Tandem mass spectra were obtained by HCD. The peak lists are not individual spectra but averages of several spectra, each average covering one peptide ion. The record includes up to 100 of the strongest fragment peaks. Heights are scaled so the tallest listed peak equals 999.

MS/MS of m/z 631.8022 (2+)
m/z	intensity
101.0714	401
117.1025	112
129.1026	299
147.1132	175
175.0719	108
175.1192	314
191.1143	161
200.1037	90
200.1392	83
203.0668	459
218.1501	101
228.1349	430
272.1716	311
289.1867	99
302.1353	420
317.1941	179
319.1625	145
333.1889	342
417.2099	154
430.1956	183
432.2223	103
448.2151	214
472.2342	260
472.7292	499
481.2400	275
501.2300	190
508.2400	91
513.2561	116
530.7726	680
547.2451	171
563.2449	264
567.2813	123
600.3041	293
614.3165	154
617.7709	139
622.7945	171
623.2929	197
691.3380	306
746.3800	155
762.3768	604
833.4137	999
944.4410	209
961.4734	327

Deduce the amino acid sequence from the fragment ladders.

The precursor at m/z 631.8022 with charge 2+ has a neutral mass of 1261.590 Da.

Beginning at water plus a proton (19.018), read the y ions from the C-terminus:
y1 175.1192: +156.1014 = R
y3 317.1941: +142.0749 = maybe A + A
y4 448.2151: +131.0210 = maybe M
y5 563.2449: +115.0298 = D
y6 691.3380: +128.0931 = K
y7 762.3768: +71.0388 = A
y8 833.4137: +71.0369 = A
y9 961.4734: +128.0597 = Q
Gap from the last y ion to MH+: 301.12 = a gap that fits D + W (order open)

b series, read from the N-terminus, beginning at a proton (1.007):
b2 203.0668: +202.0595 = a gap that fits A + M, or C + V, or D + S (order open)
b3 302.1353: +99.0685 = V
b4 430.1956: +128.0603 = Q
b5 501.2300: +71.0344 = A

These steps get as far as (202.0595 Da)VQAAKD(131.0210 Da)(142.0749 Da)R, leaving the gaps open.

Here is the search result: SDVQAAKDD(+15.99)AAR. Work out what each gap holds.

202.0595 = SD (calculated 202.059)
131.0210 = D(+15.99) (calculated 131.022)
142.0749 = AA (calculated 142.074)
The peptide's calculated mass is 1261.590 Da.

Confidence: 99%
Interpreted peaks: y1 (175.12), y3 (317.19), y4 (448.22), y5 (563.24), y6 (691.34), y7 (762.38), y8 (833.41), y8^2 (417.21), y9 (961.47), y9^2 (481.24), y10^2 (530.77), b2 (203.07), b3 (302.14), b4 (430.20), b5 (501.23), y9-NH3 (944.44), y9-H2O^2 (472.23), y9-NH3^2 (472.73), a2 (175.07), precursor-H2O^2 (622.79), precursor-NH3^2 (623.29), int QA (200.10), int AK (200.14), int VQ (228.13), Imm-Q (101.07)